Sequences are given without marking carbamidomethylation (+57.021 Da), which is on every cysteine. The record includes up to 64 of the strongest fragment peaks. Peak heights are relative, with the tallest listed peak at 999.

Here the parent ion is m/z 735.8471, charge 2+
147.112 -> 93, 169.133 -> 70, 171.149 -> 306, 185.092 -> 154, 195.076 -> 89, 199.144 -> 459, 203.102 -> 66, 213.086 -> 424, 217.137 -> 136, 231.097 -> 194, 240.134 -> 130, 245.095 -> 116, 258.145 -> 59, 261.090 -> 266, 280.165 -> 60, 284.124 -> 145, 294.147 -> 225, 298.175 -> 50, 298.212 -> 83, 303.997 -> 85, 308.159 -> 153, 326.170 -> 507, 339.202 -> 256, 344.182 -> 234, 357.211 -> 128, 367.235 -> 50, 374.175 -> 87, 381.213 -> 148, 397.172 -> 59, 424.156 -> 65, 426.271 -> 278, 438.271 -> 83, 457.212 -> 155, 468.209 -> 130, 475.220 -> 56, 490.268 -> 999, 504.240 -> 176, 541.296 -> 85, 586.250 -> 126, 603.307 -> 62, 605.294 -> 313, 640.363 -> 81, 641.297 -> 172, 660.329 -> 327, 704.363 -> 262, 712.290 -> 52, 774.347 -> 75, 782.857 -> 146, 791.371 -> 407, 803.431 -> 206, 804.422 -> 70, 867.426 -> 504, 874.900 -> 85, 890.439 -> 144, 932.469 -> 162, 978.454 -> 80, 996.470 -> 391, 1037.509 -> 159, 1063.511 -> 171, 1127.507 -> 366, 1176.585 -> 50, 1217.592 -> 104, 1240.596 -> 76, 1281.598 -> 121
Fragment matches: 147.112 -> y1 +K; 294.147 -> y2 +M[Oxidation]; 490.268 -> y4 +PV; 605.294 -> y5 +D; 704.363 -> y6 +V; 867.426 -> y7 +Y; 996.470 -> y8 +E; 1127.507 -> y9 +M; 1240.596 -> y10 +I; 231.097 -> b2 +ET; 344.182 -> b3 +I; 475.220 -> b4 +M; 426.271 -> y4-CH4SO; 541.296 -> y5-CH4SO; 640.363 -> y6-CH4SO; 803.431 -> y7-CH4SO; 932.469 -> y8-CH4SO; 978.454 -> y8-H2O; 1063.511 -> y9-CH4SO; 213.086 -> b2-H2O; 326.170 -> b3-H2O; 457.212 -> b4-H2O; 586.250 -> b5-H2O; 203.102 -> a2; 261.090 -> int. ME; 374.175 -> int. IME; 424.156 -> int. MEY
Assignment: ETIMEYVDPVM[Oxidation]K (99%)
Formula: C64H103N13O22S2
Theoretical neutral mass: 1469.6782 Da
Backbone bonds with an ion: 9 of 11
Protein: Rod outer segment membrane protein 1a isoform X1 (rom1a, A0AC58JI60)
Position in protein: 314-325
Measured neutral mass: 1469.680 Da

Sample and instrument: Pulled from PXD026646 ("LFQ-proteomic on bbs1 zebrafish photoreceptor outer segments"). Organism of origin: Danio rerio. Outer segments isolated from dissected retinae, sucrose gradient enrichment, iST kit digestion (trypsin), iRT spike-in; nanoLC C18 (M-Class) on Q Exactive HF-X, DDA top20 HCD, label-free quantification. Sample details: material: photoreceptor outer segments (retina); genotype: bbs1 knockout; time: adult, 5 months; extract: sucrose gradient enriched outer segments. Enzymatic digestion was performed using trypsin. Fragmentation was carried out by HCD.